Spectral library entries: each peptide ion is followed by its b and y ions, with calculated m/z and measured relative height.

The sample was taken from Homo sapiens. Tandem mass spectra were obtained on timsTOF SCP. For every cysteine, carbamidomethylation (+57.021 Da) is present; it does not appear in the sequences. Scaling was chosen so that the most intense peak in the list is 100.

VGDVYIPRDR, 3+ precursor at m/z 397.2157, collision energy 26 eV
272.154 70 y4 2+
328.696 42 y5 2+
410.227 100 y6 2+
459.761 61 y7 2+
508.264 62 b9 2+
517.275 93 y8 2+
543.300 51 y4
545.786 93 y9 2+
656.384 49 y5
819.447 20 y6

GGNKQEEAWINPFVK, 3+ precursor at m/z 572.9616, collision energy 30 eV
307.648 64 b6 2+
357.188 36 b4
359.218 100 y6 2+
393.250 21 y3
485.247 48 b5
490.302 55 y4
557.270 24 b10 2+
604.345 46 y5
614.289 26 b6
614.291 42 b11 2+
662.818 58 b12 2+
717.429 68 y6
743.332 31 b7
814.369 31 b8
830.428 60 y14 2+
903.509 42 y7
1000.448 27 b9

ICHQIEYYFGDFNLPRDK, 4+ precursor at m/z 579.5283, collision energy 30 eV
411.181 90 b3
502.762 100 y8 2+
515.294 57 y4
652.324 41 b5
742.421 52 y6
781.366 54 b6
889.489 78 y7
900.906 74 b14 2+
944.429 52 b7

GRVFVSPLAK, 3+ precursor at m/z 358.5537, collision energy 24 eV
214.130 100 b2
313.198 51 b3
331.234 39 y3
428.287 45 y4
460.267 41 b4
515.319 49 y5
559.335 48 b5
614.387 16 y6
646.367 26 b6

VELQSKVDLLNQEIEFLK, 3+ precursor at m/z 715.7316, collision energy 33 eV
229.118 49 b2
342.202 34 b3
343.198 51 b6 2+
407.265 29 y3
450.245 53 b8 2+
453.750 74 y7 2+
470.261 47 b4
506.787 68 b9 2+
510.772 38 y8 2+
536.308 27 y4
557.293 31 b5
563.329 68 b10 2+
567.314 41 y9 2+
620.351 34 b11 2+
649.392 52 y5
684.380 67 b12 2+
685.388 37 b6
748.901 62 b13 2+
778.435 100 y6
784.456 13 b7
805.443 47 b14 2+
838.467 28 y14 2+
899.483 30 b8
902.496 50 y15 2+
906.493 31 y7
959.038 45 y16 2+
1012.567 31 b9
1020.536 34 y8
1023.560 43 y17 2+
1125.651 44 b10
1133.620 26 y9
1239.694 21 b11
1361.731 37 y11
1367.753 11 b12

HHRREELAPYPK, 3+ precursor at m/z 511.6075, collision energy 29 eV
244.166 51 y2
275.125 43 b2
515.271 100 b8 2+
563.797 56 b9 2+
645.329 64 b10 2+
688.403 96 y6

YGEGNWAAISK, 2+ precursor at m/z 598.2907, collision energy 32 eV
221.092 94 b2
234.145 81 y2
347.229 69 y3
350.135 69 b3
418.266 76 y4
489.303 66 y5
521.199 67 b5
675.382 58 y6
789.425 56 y7
846.447 88 y8
849.353 46 b8
962.437 38 b9
975.489 100 y9
1032.511 30 y10

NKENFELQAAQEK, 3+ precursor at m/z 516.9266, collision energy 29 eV
372.188 84 b3
404.214 81 y3
475.251 76 y4
486.231 85 b4
633.299 39 b5
674.347 31 y6
787.431 100 y7

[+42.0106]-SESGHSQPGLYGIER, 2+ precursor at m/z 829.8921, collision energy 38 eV
540.205 93 b5
627.237 87 b6
637.330 100 y5
755.295 54 b7
904.489 37 y8
1032.547 35 y9

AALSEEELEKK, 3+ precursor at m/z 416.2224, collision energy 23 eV
404.250 34 y3
452.735 45 y7 2+
496.251 56 y8 2+
517.334 36 y4
552.793 100 y9 2+
588.311 26 y10 2+
646.377 30 y5
775.420 44 y6
904.462 45 y7
991.494 42 y8

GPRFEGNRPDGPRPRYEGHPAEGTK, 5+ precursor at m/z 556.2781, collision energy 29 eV
248.160 96 y2
301.661 71 y6 2+
305.182 50 y3
398.701 43 y8 2+
505.262 14 y5
544.754 100 y10 2+
563.773 93 b10 2+
587.294 75 b5
602.314 50 y6
796.395 23 y8

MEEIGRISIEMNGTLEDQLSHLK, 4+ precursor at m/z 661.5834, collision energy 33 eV
260.197 29 y2
261.090 46 b2
390.133 70 b3
420.732 50 y7 2+
484.288 65 y4
515.273 75 b9 2+
579.795 100 b10 2+
645.315 34 b11 2+
702.336 54 b12 2+
725.430 43 y6
807.893 78 y14 2+
840.457 42 y7
916.456 6 b8
969.500 20 y8
1071.055 59 y19 2+
1082.584 41 y9
1158.582 20 b10

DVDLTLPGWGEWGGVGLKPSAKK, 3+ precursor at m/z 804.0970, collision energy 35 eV
215.103 41 b2
330.130 79 b3
443.214 55 b4
530.330 83 y5
544.261 100 b5
614.364 32 y12 2+
657.345 26 b6
658.425 32 y6
707.396 56 y14 2+
828.530 69 y8
828.946 55 y16 2+
877.473 71 y17 2+
934.015 67 y18 2+
984.539 69 y19 2+
1098.594 35 y21 2+
1582.754 6 b15